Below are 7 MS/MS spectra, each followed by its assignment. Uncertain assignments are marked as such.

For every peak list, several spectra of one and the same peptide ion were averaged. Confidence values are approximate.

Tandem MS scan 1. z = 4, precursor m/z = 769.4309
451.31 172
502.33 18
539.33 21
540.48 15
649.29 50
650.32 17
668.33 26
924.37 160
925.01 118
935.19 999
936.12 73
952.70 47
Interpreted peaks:
y1: 451.31
y3-H2O: 649.29
y3-H2O M+1: 650.32
Match: (itraq8)-IC(cam)DGILNLLDSHLVPTASLAESK(itraq8)
Reliability: about even, 60%

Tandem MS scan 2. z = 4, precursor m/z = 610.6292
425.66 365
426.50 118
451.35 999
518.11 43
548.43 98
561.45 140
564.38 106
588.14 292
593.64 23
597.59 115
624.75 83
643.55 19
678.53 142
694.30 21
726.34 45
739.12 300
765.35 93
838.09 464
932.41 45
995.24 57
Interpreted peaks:
b2^2+: 425.66
y1: 451.35
b4^2+: 518.11
y2-H2O: 561.45
y3: 678.53
y10-H2O^2+: 694.30
y4: 765.35
b10^2+: 838.09
b13^2+: 995.24
Match: (itraq8)-K(itraq8)LPSILVDEASVQK(itraq8)
Reliability: highly likely, 90%
Modifications: an iTRAQ 8-plex tag on the N-terminus, an iTRAQ 8-plex tag on K1 and an iTRAQ 8-plex tag on K14
Cleavages seen: 5 of 13

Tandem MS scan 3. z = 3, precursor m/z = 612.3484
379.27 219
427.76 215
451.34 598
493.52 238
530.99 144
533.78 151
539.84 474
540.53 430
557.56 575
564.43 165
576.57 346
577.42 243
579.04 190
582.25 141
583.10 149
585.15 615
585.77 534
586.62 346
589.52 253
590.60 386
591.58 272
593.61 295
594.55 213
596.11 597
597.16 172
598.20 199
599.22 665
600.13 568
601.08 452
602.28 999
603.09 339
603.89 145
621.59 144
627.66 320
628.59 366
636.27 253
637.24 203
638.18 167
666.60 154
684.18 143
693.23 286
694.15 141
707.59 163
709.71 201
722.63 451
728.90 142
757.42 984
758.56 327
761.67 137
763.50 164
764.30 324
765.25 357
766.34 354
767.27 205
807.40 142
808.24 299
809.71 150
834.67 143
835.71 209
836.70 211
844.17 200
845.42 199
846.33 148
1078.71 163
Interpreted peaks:
b4^2+: 379.27
b5^2+: 427.76
y1: 451.34
b6^2+: 493.52
y7^2+: 539.84
b7^2+: 557.56
y2: 564.43
y3: 621.59
b3: 628.59
b9^2+: 636.27
b10^2+: 693.23
y4 or y10^2+: 722.63
b4: 757.42
b4 M+1: 758.56
y7: 1078.71
Match: (itraq8)-SVHEPMQTGLK(itraq8)
Reliability: almost certain, 99%
Modifications: an iTRAQ 8-plex tag on the N-terminus and an iTRAQ 8-plex tag on K11
Cleavages seen: 8 of 10
Protein's organism: Arabidopsis thaliana

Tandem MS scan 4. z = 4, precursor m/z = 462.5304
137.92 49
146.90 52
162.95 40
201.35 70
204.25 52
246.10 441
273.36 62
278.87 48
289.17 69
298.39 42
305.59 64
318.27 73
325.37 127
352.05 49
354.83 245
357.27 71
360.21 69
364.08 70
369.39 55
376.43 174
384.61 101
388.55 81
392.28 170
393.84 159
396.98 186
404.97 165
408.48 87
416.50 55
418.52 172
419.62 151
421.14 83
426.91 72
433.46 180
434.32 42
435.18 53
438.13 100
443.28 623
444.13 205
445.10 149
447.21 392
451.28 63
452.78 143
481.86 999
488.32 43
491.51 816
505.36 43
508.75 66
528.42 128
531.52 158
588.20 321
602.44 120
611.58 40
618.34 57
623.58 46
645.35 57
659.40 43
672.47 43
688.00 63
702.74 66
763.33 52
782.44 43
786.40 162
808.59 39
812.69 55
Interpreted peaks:
y7^3+: 354.83
b1: 376.43
y4^2+: 396.98
y1-H2O: 433.46
y1-H2O M+1: 434.32
b6^2+: 443.28
y1: 451.28
y6^2+: 481.86
y11^3+: 491.51
b8^2+: 528.42
y7^2+: 531.52
y8^2+: 588.20
b3: 602.44
y9^2+: 623.58
y10^2+: 688.00
b5: 786.40
Match: (itraq8)-APEALVGLFHGK(itraq8)
Reliability: almost certain, 99%
Modifications: an iTRAQ 8-plex tag on the N-terminus and an iTRAQ 8-plex tag on K12
Cleavages seen: 8 of 11

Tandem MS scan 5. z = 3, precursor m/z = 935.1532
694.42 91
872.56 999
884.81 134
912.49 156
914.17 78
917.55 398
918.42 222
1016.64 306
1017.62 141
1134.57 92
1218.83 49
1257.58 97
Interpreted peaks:
y6: 694.42
b7: 1016.64
b7 M+1: 1017.62
y11-H2O: 1134.57
b10: 1257.58
Match: (itraq8)-DAILAVEGPSPVVVSEGANTM(ox)DVGR
Reliability: about even, 60%

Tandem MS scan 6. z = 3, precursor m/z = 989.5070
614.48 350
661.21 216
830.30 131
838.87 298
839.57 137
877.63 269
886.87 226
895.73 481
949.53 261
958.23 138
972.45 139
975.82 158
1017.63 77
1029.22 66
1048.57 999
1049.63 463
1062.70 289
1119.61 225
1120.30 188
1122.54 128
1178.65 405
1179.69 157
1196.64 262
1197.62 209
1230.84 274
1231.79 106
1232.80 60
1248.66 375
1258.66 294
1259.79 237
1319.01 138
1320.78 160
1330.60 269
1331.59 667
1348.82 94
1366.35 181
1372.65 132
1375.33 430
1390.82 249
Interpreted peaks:
y2: 614.48
b14^2+: 838.87
b15^2+: 895.73
b6: 949.53
b7: 1048.57
b7 M+1: 1049.63
y5: 1062.70
b18^2+: 1119.61
b9: 1248.66
b20^2+: 1258.66
b11: 1390.82
Match: (itraq8)-GIDDIMVSLAANDGIDWFDYK(itraq8)
Reliability: highly likely, 90%
Modifications: an iTRAQ 8-plex tag on the N-terminus and an iTRAQ 8-plex tag on K21
Cleavages seen: 10 of 20
Protein's organism: Arabidopsis thaliana

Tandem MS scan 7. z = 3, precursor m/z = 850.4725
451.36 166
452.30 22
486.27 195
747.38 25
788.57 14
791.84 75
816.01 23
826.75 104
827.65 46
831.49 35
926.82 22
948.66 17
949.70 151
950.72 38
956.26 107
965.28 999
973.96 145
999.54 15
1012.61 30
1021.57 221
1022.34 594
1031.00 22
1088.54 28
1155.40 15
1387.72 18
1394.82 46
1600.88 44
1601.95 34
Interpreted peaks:
y1: 451.36
y1 M+1: 452.30
b13-H2O^2+: 791.84
y6: 949.70
y6 M+1: 950.72
b16-H2O^2+: 956.26
b16^2+: 965.28
b17-H2O^2+: 1012.61
b17^2+: 1021.57
b8: 1088.54
b11: 1387.72
b13: 1600.88
b13 M+1: 1601.95
Match: (itraq8)-ETGPDGLNIADNVSQLIGK(itraq8)
Reliability: highly likely, 90%
Modifications: an iTRAQ 8-plex tag on the N-terminus and an iTRAQ 8-plex tag on K19
Cleavages seen: 6 of 18
Protein's organism: Arabidopsis thaliana

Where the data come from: Sample: Arabidopsis thaliana. Precursors were fragmented using CID. Expect fragment mass errors of up to 0.5 m/z.